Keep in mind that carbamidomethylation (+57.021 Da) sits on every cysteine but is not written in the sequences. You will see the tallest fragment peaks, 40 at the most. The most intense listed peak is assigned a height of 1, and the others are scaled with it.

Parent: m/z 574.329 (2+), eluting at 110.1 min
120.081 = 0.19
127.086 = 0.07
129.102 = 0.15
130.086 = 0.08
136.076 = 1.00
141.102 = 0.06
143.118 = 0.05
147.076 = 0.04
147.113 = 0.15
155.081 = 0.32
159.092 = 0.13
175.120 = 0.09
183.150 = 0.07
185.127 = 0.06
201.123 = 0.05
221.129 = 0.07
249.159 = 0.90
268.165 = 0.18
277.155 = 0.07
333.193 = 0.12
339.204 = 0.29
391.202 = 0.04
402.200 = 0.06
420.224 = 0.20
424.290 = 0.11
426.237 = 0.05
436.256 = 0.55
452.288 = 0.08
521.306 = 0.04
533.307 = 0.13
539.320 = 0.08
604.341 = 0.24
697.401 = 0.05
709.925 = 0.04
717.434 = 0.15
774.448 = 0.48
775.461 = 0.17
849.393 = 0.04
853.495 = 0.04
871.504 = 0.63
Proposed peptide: YIPGLALSWK
Confidence in the match: very strong
Formula: C57H86N12O13 | Share of listed intensity explained: 84% | Cleavages seen: 8 of 9 | From protein: Extracellular solute-binding, family 5 ABC-type transporter protein (Rmet_2496, Q1LKF3) | Position in protein: 84-93 | Measured neutral mass: 1146.643 Da
Matched peaks: internal PG-CO 127.086, y(1)-H2O 129.102, y(1)-NH3 130.086, immonium Y 136.076, y(1) 147.113, internal PG 155.081, immonium W 159.092, internal LA 185.127, internal LS 201.123, a(2) 249.159, internal IPG 268.165, b(2) 277.155, y(2) 333.193, internal PGLA 339.204, y(3) 420.224, y(8)++ 436.256, internal PGLAL 452.288, y(4) 533.307, internal PGLALS 539.320, y(5) 604.341, y(6) 717.434, y(7) 774.448, y(8)-H2O 853.495, y(8) 871.504

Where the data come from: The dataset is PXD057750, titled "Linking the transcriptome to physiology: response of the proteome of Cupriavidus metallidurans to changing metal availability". The biological material was derived from Cupriavidus metallidurans CH34. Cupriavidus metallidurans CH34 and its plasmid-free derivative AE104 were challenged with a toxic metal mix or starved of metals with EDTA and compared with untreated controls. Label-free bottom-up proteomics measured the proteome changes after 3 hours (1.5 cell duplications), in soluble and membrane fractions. Sample conditions: medium: Tris-buffered mineral salt medium with sodium gluconate. Proteolytic enzyme: trypsin. The spectra come from Orbitrap Exploris 480, and fragmentation was by HCD.